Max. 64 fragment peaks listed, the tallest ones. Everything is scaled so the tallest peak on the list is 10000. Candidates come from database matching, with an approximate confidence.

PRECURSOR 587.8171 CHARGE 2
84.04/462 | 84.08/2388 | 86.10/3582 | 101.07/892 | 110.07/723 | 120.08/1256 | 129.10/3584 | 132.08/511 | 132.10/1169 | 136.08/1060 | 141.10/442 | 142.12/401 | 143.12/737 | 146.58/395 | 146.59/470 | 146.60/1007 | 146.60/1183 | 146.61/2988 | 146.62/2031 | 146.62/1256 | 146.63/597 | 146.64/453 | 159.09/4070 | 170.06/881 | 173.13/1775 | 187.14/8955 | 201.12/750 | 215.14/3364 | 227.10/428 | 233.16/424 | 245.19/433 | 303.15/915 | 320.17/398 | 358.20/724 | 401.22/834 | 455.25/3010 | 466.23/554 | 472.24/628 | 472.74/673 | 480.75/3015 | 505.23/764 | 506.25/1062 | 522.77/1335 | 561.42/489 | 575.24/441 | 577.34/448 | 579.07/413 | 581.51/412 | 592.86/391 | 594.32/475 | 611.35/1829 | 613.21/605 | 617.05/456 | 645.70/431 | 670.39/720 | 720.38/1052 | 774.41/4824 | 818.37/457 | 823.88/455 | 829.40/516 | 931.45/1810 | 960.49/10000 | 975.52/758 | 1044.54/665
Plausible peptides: {"TLWYRPPEL": "very high"}
Modified residues: none | Chemical formula: C57H83N13O14 | Calculated monoisotopic mass: 1173.6182 Da | Error: +1.2 ppm | Share of listed intensity explained: 57% | Backbone bonds with an ion: 6 of 8
Annotation: 84.04 is imm(E-18), 86.10 is imm(L/I), 132.10 is y1, 136.08 is imm(Y), 159.09 is imm(W), 187.14 is a2, 215.14 is b2, 227.10 is int PE, 320.17 is int YR, 358.20 is y3, 401.22 is b3, 455.25 is y4, 472.24 is y7-17^2, 472.74 is y7-17^2 isotope, 480.75 is y7^2, 506.25 is int WYR, 611.35 is y5, 720.38 is b5, 774.41 is y6, 960.49 is y7
Probably co-isolated: SLMEDKNLLL (2+), giving 201.12 is b2, 245.19 is y2, 818.37 is b7, 931.45 is b8, 975.52 is y8, 1044.54 is b9

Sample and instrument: Sampled organism(s): Homo sapiens. Take into account that no protease digestion was applied to these peptides. Fragment spectra were generated by HCD and measured on Orbitrap Fusion.